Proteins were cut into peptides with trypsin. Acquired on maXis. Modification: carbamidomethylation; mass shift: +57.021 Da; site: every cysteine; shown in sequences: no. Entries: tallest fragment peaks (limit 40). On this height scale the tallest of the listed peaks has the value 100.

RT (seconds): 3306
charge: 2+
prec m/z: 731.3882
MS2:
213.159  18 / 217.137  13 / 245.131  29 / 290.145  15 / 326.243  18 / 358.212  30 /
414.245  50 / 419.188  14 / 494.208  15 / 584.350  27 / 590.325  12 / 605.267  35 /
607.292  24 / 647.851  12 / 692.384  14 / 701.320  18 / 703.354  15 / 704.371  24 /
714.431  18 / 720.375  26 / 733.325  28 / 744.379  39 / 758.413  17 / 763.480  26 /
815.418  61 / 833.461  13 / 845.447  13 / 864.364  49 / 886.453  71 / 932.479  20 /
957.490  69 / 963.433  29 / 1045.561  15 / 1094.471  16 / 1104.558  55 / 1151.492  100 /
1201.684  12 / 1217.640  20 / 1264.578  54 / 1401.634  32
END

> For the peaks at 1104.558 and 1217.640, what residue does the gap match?
It works out to 113.082, which fits leucine or isoleucine (L/I) (residue mass 113.084).

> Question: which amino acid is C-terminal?
R = arginine.

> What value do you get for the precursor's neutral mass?
1460.762 Da; that is (m/z − 1.00728) times 2.

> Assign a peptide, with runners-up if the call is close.
MLLFAAACGIPAAR (prob. 99%)

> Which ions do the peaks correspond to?
217.137: a(2) | 245.131: b(2) | 358.212: b(3) | 414.245: y(4) | 584.350: y(6) | 744.379: y(7) | 815.418: y(8) | 886.453: y(9) | 957.490: y(10) | 1104.558: y(11) | 1217.640: y(12)

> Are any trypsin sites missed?
Missed cleavages: none.